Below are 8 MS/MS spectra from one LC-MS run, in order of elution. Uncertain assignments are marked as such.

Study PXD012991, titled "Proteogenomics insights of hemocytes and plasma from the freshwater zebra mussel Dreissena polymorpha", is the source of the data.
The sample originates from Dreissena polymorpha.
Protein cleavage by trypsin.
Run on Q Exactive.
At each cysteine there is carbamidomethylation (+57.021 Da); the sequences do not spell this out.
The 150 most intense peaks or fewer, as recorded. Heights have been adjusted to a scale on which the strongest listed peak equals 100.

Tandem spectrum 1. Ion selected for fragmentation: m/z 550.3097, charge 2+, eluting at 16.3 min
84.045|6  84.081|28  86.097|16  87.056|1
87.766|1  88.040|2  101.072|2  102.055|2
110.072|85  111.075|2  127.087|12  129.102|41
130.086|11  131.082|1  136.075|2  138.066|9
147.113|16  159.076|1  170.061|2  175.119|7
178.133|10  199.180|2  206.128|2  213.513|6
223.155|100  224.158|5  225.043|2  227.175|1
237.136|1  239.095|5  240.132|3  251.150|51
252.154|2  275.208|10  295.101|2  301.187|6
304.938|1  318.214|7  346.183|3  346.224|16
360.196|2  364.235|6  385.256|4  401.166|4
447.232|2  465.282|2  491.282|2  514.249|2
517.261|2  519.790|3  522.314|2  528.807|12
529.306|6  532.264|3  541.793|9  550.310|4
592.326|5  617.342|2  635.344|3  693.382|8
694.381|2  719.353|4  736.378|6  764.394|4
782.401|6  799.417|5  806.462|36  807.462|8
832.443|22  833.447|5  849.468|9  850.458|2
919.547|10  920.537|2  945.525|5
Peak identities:
223.16 → a2
110.07 → imm. H
251.15 → b2
129.10 → y1-H2O
84.08 → imm. K-NH3
832.44 → y7-NH3
86.10 → imm. L/I
346.22 → b3-H2O
147.11 → y1
130.09 → y1-NH3
541.79 → precursor-NH3++
849.47 → y7
318.21 → y2
736.38 → y6
301.19 → y2-NH3
364.24 → b3
84.05 → imm. E-H2O
782.40 → b7
224.16 → a2 iso1
833.45 → y7-NH3 iso1
945.53 → y8-NH3
764.39 → b7-H2O
719.35 → y6-NH3
550.31 → precursor++
102.06 → imm. E
199.18 → int. II-CO
517.26 → y4-NH3
252.15 → b2 iso1
111.08 → imm. H iso1
465.28 → b4
227.18 → int. II
What it could be:
1. HIITTSEK[+43.0058]K - 90%
Source protein: Cytochrome c oxidase subunit 2 (COX2, A0A1P8NLX1); Position in protein: 429-437; Protein's organism: Dreissena polymorpha

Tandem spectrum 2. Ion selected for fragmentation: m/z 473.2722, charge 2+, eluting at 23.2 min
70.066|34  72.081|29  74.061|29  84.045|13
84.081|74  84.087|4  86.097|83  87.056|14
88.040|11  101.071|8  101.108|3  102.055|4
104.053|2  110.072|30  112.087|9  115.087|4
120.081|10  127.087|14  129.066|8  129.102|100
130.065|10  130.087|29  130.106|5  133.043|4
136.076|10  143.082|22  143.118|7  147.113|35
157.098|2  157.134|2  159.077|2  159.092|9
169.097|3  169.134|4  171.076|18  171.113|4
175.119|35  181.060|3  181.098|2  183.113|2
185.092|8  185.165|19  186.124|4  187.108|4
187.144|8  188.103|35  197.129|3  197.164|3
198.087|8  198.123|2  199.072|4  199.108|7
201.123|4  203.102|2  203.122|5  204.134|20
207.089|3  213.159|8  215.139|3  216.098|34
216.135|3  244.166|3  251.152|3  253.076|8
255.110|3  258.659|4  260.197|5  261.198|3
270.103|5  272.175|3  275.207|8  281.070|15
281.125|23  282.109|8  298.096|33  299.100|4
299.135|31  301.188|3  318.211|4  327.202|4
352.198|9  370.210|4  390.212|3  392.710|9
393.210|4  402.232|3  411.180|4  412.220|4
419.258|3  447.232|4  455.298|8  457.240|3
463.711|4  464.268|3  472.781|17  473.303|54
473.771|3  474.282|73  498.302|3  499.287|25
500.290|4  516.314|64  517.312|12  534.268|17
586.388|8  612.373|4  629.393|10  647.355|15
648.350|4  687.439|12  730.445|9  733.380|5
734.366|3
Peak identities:
129.10 → y1-H2O
86.10 → imm. L/I
84.08 → imm. K-NH3
516.31 → y4
147.11 → y1
188.10 → a2
216.10 → b2
70.07 → imm. P
299.14 → b3-H2O
74.06 → imm. T
130.09 → y1-NH3
499.29 → y4-NH3
87.06 → a1
629.39 → y5
730.45 → y6
352.20 → int. PTK[+43.0058]-H2O
198.09 → b2-H2O
130.11 → y1-H2O iso1
412.22 → b4-H2O
500.29 → y4-NH3 iso1
258.66 → y4++
370.21 → int. PTK[+43.0058]
318.21 → y2
199.07 → b2-NH3
612.37 → y5-NH3
498.30 → y4-H2O
101.11 → imm. K
464.27 → precursor-H2O++
419.26 → y3
301.19 → y2-NH3
402.23 → y3-NH3
What it could be:
1. NTTIPTK[+43.0058]K - 85%
Source protein: Uncharacterized protein (DPMN_167084, A0A9D4EY43); Position in protein: 463-470; Protein's organism: Dreissena polymorpha

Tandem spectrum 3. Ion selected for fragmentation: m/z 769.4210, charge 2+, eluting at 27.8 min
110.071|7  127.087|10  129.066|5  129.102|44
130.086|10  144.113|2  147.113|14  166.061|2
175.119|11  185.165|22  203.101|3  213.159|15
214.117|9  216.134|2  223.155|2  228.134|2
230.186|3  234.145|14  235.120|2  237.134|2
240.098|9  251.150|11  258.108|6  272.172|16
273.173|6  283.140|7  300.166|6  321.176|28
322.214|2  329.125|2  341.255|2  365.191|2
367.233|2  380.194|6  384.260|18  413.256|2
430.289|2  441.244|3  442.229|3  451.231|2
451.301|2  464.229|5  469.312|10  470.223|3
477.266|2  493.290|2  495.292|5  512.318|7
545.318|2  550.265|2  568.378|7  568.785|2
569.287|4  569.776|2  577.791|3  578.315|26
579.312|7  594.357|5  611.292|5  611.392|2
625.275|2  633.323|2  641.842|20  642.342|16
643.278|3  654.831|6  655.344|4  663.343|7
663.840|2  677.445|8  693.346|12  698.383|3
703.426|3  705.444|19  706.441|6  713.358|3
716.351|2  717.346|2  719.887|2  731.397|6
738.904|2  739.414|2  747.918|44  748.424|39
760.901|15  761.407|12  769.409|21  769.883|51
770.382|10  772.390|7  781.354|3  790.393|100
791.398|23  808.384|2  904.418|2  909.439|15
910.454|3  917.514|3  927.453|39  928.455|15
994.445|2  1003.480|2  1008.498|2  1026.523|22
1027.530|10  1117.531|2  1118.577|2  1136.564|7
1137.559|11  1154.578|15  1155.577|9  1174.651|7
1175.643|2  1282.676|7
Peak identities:
790.39 → y8
129.10 → y1-H2O
927.45 → y9
321.18 → y3
578.32 → y6
791.40 → y8 iso1
1026.52 → y10
185.17 → a2
384.26 → b3
272.17 → int. K[+43.0058]Q-CO
1154.58 → y11
909.44 → y9-H2O
928.46 → y9 iso1
760.90 → precursor-NH3++
213.16 → b2
234.15 → y2
147.11 → y1
693.35 → y7
761.41 → precursor-NH3++ iso1
1137.56 → y11-NH3
130.09 → y1-NH3
1027.53 → y10 iso1
1155.58 → y11 iso1
663.34 → y12++
512.32 → b4
110.07 → imm. H
772.39 → y8-H2O
1136.56 → y11-H2O
654.83 → y12-NH3++
300.17 → int. K[+43.0058]Q
273.17 → int. K[+43.0058]Q-CO iso1
495.29 → b4-NH3
594.36 → b5-NH3
464.23 → y9++
577.79 → y11++
470.22 → int. PDTGV
568.79 → y11-H2O++
719.89 → y13++
367.23 → b3-NH3
365.19 → int. QVH
611.39 → b5
216.13 → y2-H2O
477.27 → y5
235.12 → int. HP
228.13 → int. QV
237.13 → int. VH
663.84 → y12++ iso1
What it could be:
1. VLK[+43.0058]QVHPDTGVSSK - 85%

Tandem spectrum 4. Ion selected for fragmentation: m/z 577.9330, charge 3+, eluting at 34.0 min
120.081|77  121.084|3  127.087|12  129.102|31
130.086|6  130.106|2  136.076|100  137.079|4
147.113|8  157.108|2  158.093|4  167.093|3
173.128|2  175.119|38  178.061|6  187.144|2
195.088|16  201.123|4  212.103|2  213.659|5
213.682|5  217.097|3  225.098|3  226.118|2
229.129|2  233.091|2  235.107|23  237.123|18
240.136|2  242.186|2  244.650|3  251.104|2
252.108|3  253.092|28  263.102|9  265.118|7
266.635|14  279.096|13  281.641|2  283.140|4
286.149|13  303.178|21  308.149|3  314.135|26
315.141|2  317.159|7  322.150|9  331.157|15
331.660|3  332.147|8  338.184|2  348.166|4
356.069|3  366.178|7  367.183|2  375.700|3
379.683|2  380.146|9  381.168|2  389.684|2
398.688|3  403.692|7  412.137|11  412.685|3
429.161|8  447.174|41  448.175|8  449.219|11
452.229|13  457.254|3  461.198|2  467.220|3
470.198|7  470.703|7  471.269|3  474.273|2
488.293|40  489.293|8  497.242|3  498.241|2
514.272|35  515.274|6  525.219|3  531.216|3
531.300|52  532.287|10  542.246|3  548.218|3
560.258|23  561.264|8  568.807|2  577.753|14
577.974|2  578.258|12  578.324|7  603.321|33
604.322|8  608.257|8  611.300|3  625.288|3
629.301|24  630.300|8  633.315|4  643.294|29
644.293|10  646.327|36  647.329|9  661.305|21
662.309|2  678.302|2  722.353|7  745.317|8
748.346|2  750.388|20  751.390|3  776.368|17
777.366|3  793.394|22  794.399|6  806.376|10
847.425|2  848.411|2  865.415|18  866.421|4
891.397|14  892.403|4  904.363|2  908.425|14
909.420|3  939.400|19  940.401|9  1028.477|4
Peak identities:
136.08 → imm. Y
120.08 → imm. F
531.30 → y4
447.17 → b4
175.12 → y1
646.33 → y5
514.27 → y4-NH3
643.29 → b6-H2O
253.09 → int. HD
314.14 → b3-H2O
629.30 → y5-NH3
235.11 → int. DF-CO
560.26 → b5
793.39 → y6
303.18 → y2
661.31 → b6
939.40 → b8
237.12 → int. TY-CO
776.37 → y6-NH3
195.09 → b2
331.16 → b6++
891.40 → y7-NH3
908.43 → y7
286.15 → y2-NH3
279.10 → int. YD
644.29 → b6-H2O iso1
940.40 → b8 iso1
380.15 → int. TYD
263.10 → int. DF
322.15 → b6-H2O++
647.33 → y5 iso1
332.15 → b3
561.26 → b5 iso1
630.30 → y5-NH3 iso1
448.18 → b4 iso1
429.16 → b4-H2O
470.20 → b8++
366.18 → int. HDI
470.70 → b8++ iso1
265.12 → int. TY
515.27 → y4-NH3 iso1
794.40 → y6 iso1
633.32 → a6
137.08 → imm. Y iso1
158.09 → y1-NH3
892.40 → y7-NH3 iso1
777.37 → y6-NH3 iso1
909.42 → y7 iso1
412.69 → b7++
167.09 → a2
225.10 → int. HD-CO
457.25 → y3-NH3
542.25 → b5-H2O
331.66 → b6++ iso1
121.08 → imm. F iso1
315.14 → b3-H2O iso1
474.27 → y3
251.10 → int. YD-CO
662.31 → b6 iso1
229.13 → y3-NH3++
367.18 → int. HDI iso1
461.20 → b8-H2O++
157.11 → y1-H2O
What it could be:
1. GHHDITYDFDGK[+43.0058]QR - 90%
Source protein: Vitellogenin domain-containing protein (DPMN_192633, A0A9D4BFA6); Position in protein: 1299-1312; Protein's organism: Dreissena polymorpha

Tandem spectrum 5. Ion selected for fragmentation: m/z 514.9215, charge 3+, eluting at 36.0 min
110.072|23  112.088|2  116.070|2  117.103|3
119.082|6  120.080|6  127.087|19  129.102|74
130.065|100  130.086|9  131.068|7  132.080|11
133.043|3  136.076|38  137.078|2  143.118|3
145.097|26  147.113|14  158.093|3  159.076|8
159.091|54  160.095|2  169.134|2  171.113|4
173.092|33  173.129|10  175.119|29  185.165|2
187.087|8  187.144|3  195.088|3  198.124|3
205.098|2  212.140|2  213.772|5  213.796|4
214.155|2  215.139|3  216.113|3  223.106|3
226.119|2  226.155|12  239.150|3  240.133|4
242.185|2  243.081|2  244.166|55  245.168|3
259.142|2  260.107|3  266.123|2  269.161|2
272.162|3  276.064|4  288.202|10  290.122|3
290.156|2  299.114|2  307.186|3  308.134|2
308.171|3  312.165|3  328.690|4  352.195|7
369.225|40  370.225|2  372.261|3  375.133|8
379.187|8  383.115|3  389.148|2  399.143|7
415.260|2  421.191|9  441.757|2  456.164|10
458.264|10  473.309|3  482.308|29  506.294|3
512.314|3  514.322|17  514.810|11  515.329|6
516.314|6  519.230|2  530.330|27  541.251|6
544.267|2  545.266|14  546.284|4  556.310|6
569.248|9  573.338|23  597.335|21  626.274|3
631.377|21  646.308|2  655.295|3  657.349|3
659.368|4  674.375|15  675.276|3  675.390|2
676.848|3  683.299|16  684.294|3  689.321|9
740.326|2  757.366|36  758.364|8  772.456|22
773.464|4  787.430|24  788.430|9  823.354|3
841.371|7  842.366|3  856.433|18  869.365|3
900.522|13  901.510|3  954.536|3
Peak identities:
129.10 → y1-H2O
244.17 → y2
159.09 → imm. W
573.34 → y5
110.07 → imm. H
683.30 → b7
674.38 → y6
147.11 → y1
226.16 → y2-H2O
456.16 → b4
569.25 → b5
130.09 → y1-NH3
399.14 → b3
841.37 → a8
556.31 → y5-NH3
541.25 → a5
328.69 → y6-H2O++
308.17 → int. HGL
655.30 → a7
626.27 → b6
133.04 → imm. C(cam)
245.17 → y2 iso1
869.37 → b8
657.35 → y6-NH3
415.26 → y3
160.10 → imm. W iso1
What it could be:
1. TCHGLGGWTGTK[+43.0058]PK - 80%

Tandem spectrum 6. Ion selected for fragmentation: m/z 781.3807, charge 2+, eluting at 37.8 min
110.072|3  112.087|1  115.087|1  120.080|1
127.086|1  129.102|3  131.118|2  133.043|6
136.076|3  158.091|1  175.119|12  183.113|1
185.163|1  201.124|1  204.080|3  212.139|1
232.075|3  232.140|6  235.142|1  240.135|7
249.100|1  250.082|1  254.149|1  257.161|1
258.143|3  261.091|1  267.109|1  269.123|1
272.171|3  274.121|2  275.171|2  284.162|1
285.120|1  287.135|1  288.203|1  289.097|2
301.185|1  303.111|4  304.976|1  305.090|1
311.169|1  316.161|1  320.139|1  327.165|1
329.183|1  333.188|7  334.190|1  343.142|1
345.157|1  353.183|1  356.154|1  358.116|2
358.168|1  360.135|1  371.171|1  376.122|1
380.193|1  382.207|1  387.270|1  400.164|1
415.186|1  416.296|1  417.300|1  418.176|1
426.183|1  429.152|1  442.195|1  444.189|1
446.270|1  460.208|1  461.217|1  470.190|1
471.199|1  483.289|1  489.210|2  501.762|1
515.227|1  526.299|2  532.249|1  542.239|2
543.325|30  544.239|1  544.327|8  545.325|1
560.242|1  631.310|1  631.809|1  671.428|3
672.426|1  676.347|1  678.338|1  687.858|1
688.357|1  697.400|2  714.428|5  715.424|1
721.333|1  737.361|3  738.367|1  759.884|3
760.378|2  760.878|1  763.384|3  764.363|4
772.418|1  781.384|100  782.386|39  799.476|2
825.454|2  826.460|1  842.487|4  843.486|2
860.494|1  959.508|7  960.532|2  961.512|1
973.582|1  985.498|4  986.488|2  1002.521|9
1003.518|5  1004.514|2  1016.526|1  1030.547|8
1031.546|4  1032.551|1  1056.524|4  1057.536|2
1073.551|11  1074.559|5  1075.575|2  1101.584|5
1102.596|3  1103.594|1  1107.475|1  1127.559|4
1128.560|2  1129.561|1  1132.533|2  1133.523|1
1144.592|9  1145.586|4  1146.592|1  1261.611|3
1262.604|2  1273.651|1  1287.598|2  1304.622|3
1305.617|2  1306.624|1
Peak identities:
781.38 → precursor++
543.33 → y5
175.12 → y1
1073.55 → y9
1002.52 → y8
1144.59 → y10
544.33 → y5 iso1
333.19 → y3
240.14 → b3-H2O
232.14 → y2
133.04 → imm. C(cam)
1003.52 → y8 iso1
714.43 → y6
1074.56 → y9 iso1
1056.52 → y9-NH3
1145.59 → y10 iso1
1127.56 → y10-NH3
985.50 → y8-NH3
303.11 → int. CAA
842.49 → y7
232.08 → int. CA
1304.62 → y11
258.14 → b3
204.08 → int. CA-CO
289.10 → int. CQ
825.45 → y7-NH3
843.49 → y7 iso1
1305.62 → y11 iso1
1128.56 → y10-NH3 iso1
274.12 → int. LC
1057.54 → y9-NH3 iso1
526.30 → y5-NH3
1004.51 → y8 iso2
542.24 → b6-H2O
489.21 → b5
697.40 → y6-NH3
1287.60 → y11-NH3
471.20 → b5-H2O
461.22 → a5
715.42 → y6 iso1
446.27 → y4
560.24 → b6
158.09 → y1-NH3
360.14 → int. ACQ
345.16 → int. LCA
418.18 → b4
316.16 → y3-NH3
112.09 → imm. R-NH3
334.19 → y3 iso1
400.16 → b4-H2O
1129.56 → y10-NH3 iso2
201.12 → int. SL
483.29 → int. K[+43.0058]PIT
1146.59 → y10 iso2
501.76 → y8++
183.11 → int. SL-H2O
826.46 → y7-NH3 iso1
1306.62 → y11 iso2
What it could be:
1. GSLCAACQK[+43.0058]PITGR - 90%
Source protein: LIM zinc-binding domain-containing protein (DPMN_008445, A0A9D4MW54); Position in protein: 584-597; Protein's organism: Dreissena polymorpha

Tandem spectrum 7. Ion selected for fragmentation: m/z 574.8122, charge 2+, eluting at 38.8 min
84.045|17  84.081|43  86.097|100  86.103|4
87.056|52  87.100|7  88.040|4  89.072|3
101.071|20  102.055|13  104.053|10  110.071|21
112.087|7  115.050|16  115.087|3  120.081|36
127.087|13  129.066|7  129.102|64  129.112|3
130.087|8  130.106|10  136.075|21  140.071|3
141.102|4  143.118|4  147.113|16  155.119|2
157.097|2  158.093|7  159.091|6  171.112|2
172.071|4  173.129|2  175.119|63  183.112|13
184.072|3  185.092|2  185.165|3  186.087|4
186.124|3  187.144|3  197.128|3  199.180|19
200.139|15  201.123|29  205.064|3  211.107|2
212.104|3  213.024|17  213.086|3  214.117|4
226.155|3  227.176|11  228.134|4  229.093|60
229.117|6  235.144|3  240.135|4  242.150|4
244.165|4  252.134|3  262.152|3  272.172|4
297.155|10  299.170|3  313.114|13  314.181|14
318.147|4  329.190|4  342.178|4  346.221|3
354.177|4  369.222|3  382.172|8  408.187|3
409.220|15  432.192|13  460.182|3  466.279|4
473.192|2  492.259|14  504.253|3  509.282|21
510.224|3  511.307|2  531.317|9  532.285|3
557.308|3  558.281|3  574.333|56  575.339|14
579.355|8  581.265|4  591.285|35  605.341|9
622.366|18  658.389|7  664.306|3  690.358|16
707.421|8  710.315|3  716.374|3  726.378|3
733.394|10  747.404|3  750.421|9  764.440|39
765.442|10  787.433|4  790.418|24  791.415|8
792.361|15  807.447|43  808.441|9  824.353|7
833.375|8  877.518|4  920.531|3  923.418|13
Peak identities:
86.10 → imm. L/I
175.12 → y1
229.09 → b3
87.06 → a2
807.45 → y6
790.42 → y6-NH3
509.28 → y3
136.08 → imm. Y
101.07 → imm. Q
622.37 → y4
84.05 → imm. Q-NH3
115.05 → b2
314.18 → a4
492.26 → y3-NH3
733.39 → y5-NH3
750.42 → y5
605.34 → y4-NH3
791.42 → y6-NH3 iso1
382.17 → b5-NH3
158.09 → y1-NH3
112.09 → imm. R-NH3
87.10 → imm. L/I iso1
342.18 → b4
329.19 → y2-NH3
299.17 → int. LGQ
346.22 → y2
129.11 → imm. R
920.53 → y7
What it could be:
1. GGNLGQIYK[+43.0058]R - 90%
Source protein: Arginine kinase (DPMN_045310, A0A9D4I1A3); Position in protein: 289-298; Protein's organism: Dreissena polymorpha

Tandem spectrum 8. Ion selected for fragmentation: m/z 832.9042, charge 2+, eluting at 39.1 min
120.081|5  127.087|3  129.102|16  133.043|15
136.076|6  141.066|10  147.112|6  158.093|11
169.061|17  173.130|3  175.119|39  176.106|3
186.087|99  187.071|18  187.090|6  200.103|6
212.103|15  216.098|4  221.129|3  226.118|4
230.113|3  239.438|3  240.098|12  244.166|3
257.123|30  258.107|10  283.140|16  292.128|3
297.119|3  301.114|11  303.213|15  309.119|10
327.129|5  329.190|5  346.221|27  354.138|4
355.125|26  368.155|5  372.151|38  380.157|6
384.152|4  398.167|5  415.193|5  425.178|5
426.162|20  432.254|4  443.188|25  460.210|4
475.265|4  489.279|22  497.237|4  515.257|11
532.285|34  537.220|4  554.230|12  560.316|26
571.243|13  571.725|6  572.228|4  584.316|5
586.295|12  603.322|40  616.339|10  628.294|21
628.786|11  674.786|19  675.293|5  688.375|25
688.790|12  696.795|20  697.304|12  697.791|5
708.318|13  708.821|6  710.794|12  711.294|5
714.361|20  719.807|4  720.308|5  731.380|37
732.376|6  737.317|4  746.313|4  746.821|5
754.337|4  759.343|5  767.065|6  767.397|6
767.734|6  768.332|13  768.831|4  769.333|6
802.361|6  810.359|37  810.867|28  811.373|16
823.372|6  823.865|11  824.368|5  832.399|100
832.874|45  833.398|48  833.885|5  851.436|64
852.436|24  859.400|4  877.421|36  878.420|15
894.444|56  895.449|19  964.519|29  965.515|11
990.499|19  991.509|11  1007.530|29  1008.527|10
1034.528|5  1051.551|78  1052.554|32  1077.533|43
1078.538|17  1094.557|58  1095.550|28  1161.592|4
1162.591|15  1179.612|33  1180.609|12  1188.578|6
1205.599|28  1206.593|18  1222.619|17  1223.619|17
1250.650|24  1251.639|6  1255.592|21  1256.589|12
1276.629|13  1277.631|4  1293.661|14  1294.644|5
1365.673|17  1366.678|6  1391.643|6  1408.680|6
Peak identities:
186.09 → b2
1094.56 → y9
894.44 → y7
1077.53 → y9-NH3
603.32 → y5
175.12 → y1
372.15 → b4
731.38 → y6
877.42 → y7-NH3
532.29 → y4
257.12 → b3
1007.53 → y8
1205.60 → y10-NH3
346.22 → y2
355.13 → b4-NH3
443.19 → b5
714.36 → y6-NH3
426.16 → b5-NH3
990.50 → y8-NH3
895.45 → y7 iso1
187.07 → int. AD
1206.59 → y10-NH3 iso1
1223.62 → y10 iso1
1078.54 → y9-NH3 iso1
169.06 → b2-NH3
1222.62 → y10
878.42 → y7-NH3 iso1
1293.66 → y11
1276.63 → y11-NH3
571.24 → b6
586.30 → y5-NH3
240.10 → b3-NH3
515.26 → y4-NH3
158.09 → a2
301.11 → int. NAD
991.51 → y8-NH3 iso1
258.11 → int. ADA
1008.53 → y8 iso1
200.10 → int. AQ
136.08 → imm. Y
732.38 → y6 iso1
187.09 → b2 iso1
1391.64 → y12-NH3
1408.68 → y12
329.19 → y2-NH3
415.19 → a5
425.18 → b5-H2O
1277.63 → y11-NH3 iso1
475.27 → y3
754.34 → b8-NH3
216.10 → int. QS
354.14 → b4-H2O
292.13 → int. YQ
What it could be:
1. ANADAQSLYQAGEK[+43.0058]R - 90%
Source protein: Annexin (DPMN_025094, A0A9D4LQG7); Position in protein: 415-429; Protein's organism: Dreissena polymorpha